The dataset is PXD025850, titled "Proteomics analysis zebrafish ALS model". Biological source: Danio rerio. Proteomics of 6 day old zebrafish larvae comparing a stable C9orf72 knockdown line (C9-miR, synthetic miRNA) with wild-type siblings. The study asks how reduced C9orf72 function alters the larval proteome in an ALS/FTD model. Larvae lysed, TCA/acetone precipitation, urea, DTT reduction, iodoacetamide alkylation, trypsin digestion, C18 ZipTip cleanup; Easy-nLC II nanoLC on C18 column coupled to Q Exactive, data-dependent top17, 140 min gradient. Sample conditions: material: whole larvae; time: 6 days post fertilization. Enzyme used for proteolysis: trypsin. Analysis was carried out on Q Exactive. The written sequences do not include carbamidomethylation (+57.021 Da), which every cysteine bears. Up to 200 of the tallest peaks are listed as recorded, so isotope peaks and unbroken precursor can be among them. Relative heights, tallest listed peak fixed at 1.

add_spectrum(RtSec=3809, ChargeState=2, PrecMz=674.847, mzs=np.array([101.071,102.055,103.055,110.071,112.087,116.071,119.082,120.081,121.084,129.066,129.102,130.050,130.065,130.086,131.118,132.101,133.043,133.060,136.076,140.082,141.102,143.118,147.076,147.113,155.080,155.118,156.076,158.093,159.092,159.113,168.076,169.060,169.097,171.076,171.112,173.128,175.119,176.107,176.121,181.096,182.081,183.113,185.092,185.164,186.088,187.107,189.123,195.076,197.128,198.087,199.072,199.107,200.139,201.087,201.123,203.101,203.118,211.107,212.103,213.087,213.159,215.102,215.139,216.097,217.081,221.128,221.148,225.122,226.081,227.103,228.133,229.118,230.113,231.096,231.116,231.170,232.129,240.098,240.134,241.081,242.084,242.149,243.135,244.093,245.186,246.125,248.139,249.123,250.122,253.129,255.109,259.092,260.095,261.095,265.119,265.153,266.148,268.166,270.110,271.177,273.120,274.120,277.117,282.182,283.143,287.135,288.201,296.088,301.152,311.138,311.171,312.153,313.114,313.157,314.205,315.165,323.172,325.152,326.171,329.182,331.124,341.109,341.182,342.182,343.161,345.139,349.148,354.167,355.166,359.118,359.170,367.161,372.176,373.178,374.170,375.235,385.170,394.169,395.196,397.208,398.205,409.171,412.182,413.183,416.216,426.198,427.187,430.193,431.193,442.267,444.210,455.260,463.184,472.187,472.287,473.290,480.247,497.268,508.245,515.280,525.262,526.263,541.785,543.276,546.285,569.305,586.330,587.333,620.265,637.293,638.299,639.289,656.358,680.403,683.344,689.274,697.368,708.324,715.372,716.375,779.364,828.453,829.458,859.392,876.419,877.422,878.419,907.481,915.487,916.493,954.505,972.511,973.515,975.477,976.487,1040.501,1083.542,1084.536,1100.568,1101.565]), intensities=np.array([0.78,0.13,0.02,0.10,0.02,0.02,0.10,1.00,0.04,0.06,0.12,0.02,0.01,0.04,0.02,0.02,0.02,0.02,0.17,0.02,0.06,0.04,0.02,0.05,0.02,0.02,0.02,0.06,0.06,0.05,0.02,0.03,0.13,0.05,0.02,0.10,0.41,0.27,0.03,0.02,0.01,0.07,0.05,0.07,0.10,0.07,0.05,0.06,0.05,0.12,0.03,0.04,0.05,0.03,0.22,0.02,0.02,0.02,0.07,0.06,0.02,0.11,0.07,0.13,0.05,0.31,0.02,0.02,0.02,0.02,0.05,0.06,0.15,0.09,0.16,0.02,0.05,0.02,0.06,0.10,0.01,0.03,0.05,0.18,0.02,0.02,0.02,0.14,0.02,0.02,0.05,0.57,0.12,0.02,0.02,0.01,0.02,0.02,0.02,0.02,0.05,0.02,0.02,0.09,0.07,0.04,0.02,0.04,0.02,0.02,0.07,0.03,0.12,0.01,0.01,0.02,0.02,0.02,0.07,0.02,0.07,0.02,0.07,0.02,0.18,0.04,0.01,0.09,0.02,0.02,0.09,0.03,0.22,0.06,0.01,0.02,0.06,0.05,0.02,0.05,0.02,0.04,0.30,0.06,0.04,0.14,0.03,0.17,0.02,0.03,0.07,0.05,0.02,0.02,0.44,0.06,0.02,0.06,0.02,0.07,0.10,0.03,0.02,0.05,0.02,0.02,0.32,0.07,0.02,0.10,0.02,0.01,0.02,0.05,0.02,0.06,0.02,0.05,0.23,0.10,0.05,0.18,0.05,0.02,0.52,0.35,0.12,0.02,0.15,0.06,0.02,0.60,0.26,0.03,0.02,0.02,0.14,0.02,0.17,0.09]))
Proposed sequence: FTQGSLENPSIR [very strong]
Modifications: none | Monoisotopic mass: 1347.6783 Da | Bond coverage: 10 of 11 | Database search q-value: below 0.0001 | Protein match: Nectin cell adhesion molecule 3 (pvrl2l, A0AB13A9R8) | Location: 95-106 | Species: Danio rerio | Measured neutral mass: 1347.679 Da | Stretches of unproven order: F1-T2
Assigned peaks: 175.119 = y1 | 288.201 = y2 | 375.235 = y3 | 472.287 = y4 | 586.330 = y5 | 715.372 = y6 | 828.453 = y7 | 915.487 = y8 | 972.511 = y9 | 1100.568 = y10 | 249.123 = b2 | 158.093 = y1-NH3 | 271.177 = y2-NH3 | 455.260 = y4-NH3 | 569.305 = y5-NH3 | 697.368 = y6-H2O | 954.505 = y9-H2O | 1083.542 = y10-NH3 | 541.785 = y10-H2O++ | 359.170 = b3-H2O | 859.392 = b8-H2O | 221.128 = a2 | 255.109 = int(QGS-H2O) | 273.120 = int(QGS) | 287.135 = int(TQG) | 374.170 = int(TQGS) | 444.210 = int(SLEN) | 101.071 = imm(Q) | 102.055 = imm(E) | 112.087 = imm(R-NH3) | 120.081 = imm(F) | 121.084 = imm(F) iso1 | 176.121 = y1 iso1 | 274.120 = int(QGS) iso1 | 473.290 = y4 iso1 | 587.333 = y5 iso1 | 716.375 = y6 iso1 | 829.458 = y7 iso1 | 916.493 = y8 iso1 | 973.515 = y9 iso1 | 1084.536 = y10-NH3 iso1 | 1101.565 = y10 iso1